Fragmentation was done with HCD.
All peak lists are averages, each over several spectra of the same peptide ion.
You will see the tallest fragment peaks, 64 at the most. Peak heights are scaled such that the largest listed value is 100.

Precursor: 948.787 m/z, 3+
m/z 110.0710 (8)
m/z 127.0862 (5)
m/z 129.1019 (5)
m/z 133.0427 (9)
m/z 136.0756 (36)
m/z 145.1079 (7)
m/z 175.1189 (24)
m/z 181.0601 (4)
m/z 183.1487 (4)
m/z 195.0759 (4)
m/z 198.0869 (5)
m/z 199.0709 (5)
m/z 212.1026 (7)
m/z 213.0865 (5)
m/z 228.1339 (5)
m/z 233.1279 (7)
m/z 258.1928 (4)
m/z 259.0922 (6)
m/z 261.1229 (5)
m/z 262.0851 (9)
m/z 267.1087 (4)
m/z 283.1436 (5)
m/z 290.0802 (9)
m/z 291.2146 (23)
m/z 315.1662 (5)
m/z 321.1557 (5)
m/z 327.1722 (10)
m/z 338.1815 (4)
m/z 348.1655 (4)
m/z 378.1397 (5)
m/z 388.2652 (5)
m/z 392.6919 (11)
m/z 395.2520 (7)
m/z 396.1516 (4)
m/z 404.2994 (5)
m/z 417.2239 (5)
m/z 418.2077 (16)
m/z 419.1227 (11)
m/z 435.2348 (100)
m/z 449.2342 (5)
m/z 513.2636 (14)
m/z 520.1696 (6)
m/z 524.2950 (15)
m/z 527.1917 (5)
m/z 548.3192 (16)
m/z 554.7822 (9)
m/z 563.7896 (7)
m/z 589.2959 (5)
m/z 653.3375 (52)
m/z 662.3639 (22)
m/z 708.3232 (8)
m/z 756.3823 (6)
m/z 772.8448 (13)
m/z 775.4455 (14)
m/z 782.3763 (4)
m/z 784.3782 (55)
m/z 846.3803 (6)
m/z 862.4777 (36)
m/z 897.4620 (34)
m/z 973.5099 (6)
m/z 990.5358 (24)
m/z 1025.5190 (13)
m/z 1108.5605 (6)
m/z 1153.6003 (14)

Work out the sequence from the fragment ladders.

In neutral form, the 3+ precursor at m/z 948.787 has a mass of 2843.339 Da.

y series, C-terminal residue first, counted from water plus a proton (19.018):
y1 175.1189: +156.1011 = R
y2 338.1815: +163.0626 = Y
y3 435.2348: +97.0533 = P
y4 548.3192: +113.0844 = L/I
y5 662.3639: +114.0447 = N
y6 775.4455: +113.0816 = L/I
y7 862.4777: +87.0322 = S
y8 990.5358: +128.0581 = Q
y9 1153.6003: +163.0645 = Y
Difference between MH+ and the last y ion: 1690.75 = a gap, left open

We read the b series from the N-terminus, starting from a proton (1.007):
b1 258.1928: +257.1855 = L/I with the terminal +144.10
b2 395.2520: +137.0592 = H
b3 524.2950: +129.0430 = E
b4 653.3375: +129.0425 = E
b5 784.3782: +131.0407 = M
b6 897.4620: +113.0838 = L/I
b7 1025.5190: +128.0570 = Q

Between the cleavages of b 1025.5190 and y 1153.6003, by the precursor mass: 666.23 = a gap, left open

So far the sequence reads [iTRAQ4plex]-LHEEMLQ<666.23>YQSLNLPYR, with masses in place of the unread parts. L stands for leucine or isoleucine, which have the same mass.

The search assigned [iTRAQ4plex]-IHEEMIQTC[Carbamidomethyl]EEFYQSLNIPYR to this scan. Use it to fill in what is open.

The gap of 666.23 is TC[Carbamidomethyl]EEF, calculated 666.232.
Peptide mass: 2843.338 Da (calculated).

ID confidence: 0.99
Ions assigned: 175.1189 -> y1; 338.1815 -> y2; 435.2348 -> y3; 548.3192 -> y4; 662.3639 -> y5; 775.4455 -> y6; 862.4777 -> y7; 990.5358 -> y8; 1153.6003 -> y9; 258.1928 -> b1; 395.2520 -> b2; 524.2950 -> b3; 653.3375 -> b4; 327.1722 -> b4²⁺; 784.3782 -> b5; 392.6919 -> b5²⁺; 897.4620 -> b6; 449.2342 -> b6²⁺; 1025.5190 -> b7; 513.2636 -> b7²⁺; 563.7896 -> b8²⁺; 708.3232 -> b10²⁺; 772.8448 -> b11²⁺; 846.3803 -> b12²⁺; 321.1557 -> y2-NH3; 417.2239 -> y3-H2O; 418.2077 -> y3-NH3; 973.5099 -> y8-NH3; 1108.5605 -> b8-H2O; 554.7822 -> b8-H2O²⁺; 756.3823 -> a5; 228.1339 -> int(LN); 233.1279 -> int(PY-CO); 259.0922 -> int(EE); 261.1229 -> int(PY); 262.0851 -> int(TC[Carbamidomethyl]); 267.1087 -> int(HE); 290.0802 -> int(C[Carbamidomethyl]E); 315.1662 -> int(SLN); 378.1397 -> int(HEE-H2O); 396.1516 -> int(HEE); 419.1227 -> int(C[Carbamidomethyl]EE); 520.1696 -> int(TC[Carbamidomethyl]EE); 527.1917 -> int(HEEM); 110.0710 -> immonium H; 133.0427 -> immonium C(cam); 136.0756 -> immonium Y; 145.1079 -> cleaved tag